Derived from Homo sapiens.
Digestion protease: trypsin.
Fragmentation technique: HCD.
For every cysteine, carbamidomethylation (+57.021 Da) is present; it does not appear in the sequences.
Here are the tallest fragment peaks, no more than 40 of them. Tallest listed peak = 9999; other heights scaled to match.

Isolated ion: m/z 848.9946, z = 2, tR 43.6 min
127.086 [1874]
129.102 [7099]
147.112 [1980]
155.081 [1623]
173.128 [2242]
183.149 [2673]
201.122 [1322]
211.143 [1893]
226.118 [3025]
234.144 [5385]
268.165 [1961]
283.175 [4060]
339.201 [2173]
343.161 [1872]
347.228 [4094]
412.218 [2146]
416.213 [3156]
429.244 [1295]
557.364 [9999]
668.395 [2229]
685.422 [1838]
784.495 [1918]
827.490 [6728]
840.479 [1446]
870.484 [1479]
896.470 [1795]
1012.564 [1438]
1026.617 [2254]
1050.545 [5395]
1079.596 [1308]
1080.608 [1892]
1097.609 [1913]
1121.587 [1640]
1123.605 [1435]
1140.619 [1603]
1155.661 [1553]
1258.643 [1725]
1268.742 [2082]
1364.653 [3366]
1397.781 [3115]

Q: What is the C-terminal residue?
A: Lysine, i.e. K.

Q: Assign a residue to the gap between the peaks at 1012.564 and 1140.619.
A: Observed 128.055, residue mass 128.059, matched to glutamine (Q).

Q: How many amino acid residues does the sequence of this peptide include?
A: Residue count: 14.

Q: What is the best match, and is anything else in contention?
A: (carb)-KKELEEIVQPIISK
Est. probability: 0.99
Alternative assignments: none found

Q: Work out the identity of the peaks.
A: 129.102 -> y1-H2O, 147.112 -> y1, 173.128 -> int. IS-CO, 183.149 -> int. PI-CO, 201.122 -> int. IS, 211.143 -> int. PI, 226.118 -> int. QP, 234.144 -> y2, 283.175 -> b2-NH3, 339.201 -> int. QPI, 347.228 -> y3, 412.218 -> b3-NH3, 429.244 -> b3, 557.364 -> y5, 668.395 -> y6-NH3, 685.422 -> y6, 784.495 -> y7, 840.479 -> prec-NH3 2+, 896.470 -> b7-NH3, 1012.564 -> b8, 1026.617 -> y9, 1123.605 -> b9-NH3, 1140.619 -> b9, 1155.661 -> y10, 1268.742 -> y11, 1397.781 -> y12

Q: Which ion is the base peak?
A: The peak at m/z 557.364 belongs to y5, i.e. the last 5 residues (PIISK), charge 1+.

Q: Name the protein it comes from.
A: Endoplasmic reticulum chaperone BiP (HSPA5, P11021), residues 620 to 633.

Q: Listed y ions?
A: y1, y2, y3, y5, y6, y7, y9, y10, y11 and y12.